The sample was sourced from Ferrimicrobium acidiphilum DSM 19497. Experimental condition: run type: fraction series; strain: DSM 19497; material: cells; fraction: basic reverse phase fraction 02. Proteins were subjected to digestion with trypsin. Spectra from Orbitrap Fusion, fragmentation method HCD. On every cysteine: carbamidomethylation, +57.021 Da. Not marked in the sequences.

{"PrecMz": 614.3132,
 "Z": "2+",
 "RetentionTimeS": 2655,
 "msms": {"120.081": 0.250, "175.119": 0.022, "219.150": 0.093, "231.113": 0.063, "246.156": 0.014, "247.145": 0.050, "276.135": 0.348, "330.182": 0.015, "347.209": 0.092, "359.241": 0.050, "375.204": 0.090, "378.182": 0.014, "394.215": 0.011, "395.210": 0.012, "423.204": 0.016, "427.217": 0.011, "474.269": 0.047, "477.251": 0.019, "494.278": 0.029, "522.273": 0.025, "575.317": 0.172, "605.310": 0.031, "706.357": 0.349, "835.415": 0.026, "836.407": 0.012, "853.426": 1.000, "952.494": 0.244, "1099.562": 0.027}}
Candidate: GAFVFMTDLAR, 0.99
Molecular formula: C56H86N14O15S
Theoretical neutral mass: 1226.6118 Da
Precursor mass error: +0.1 ppm
Intensity explained: 96%
Bonds covered: 9 of 10
Protein: Hypoxanthine phosphoribosyltransferase (hpt, A0A0D8FUN1)
Protein positions: 48-58
Protein's organism: Ferrimicrobium acidiphilum
Order not fixed by the main ion series: G1-A2
Explained peaks:
- y1, 175.119
- y2, 246.156
- y3, 359.241
- y4, 474.269
- y5, 575.317
- y6, 706.357
- y7, 853.426
- y7++, 427.217
- y8, 952.494
- y9, 1099.562
- b3, 276.135
- b4, 375.204
- b5, 522.273
- y7-H2O, 835.415
- y7-NH3, 836.407
- a4, 347.209
- a5, 494.278
- prec-H2O++, 605.310
- int(FV-CO), 219.150
- int(FV), 247.145
- int(FVF), 394.215
- imm(F), 120.081